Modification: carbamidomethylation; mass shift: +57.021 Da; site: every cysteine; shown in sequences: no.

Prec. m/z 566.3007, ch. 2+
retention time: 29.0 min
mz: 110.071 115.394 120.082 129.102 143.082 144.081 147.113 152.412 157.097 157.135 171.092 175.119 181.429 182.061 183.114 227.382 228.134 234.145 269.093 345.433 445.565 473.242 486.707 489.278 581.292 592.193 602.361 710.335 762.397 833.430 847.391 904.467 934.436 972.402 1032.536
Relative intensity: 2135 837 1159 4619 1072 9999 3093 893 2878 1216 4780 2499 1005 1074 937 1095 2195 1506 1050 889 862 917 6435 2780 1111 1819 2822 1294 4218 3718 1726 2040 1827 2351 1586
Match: VGAAACLGGVTR, probability 0.99
PTMs: only the fixed ones; Chemical formula: C46H82N16O15S; Error: +0.2 ppm; Bonds covered: 7 of 11; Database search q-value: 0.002; Neutral mass: 1130.587 Da; Termini: one end was not made by the enzyme; Stretches of unproven order: V1-G2, G8-T11
Explained peaks: 129.102 a2 | 762.397 y7 | 833.430 y8 | 157.097 b2 | 602.361 y6 | 489.278 y5 | 175.119 y1 | 228.134 b3 | 904.467 y9

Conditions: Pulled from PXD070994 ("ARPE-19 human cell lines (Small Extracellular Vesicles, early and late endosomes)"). Sampled organism(s): Homo sapiens. Sample details: strain: ARPE-19; material: late endosomes; genotype: wild type. Proteolytic enzyme: trypsin. Data were collected on Q Exactive HF.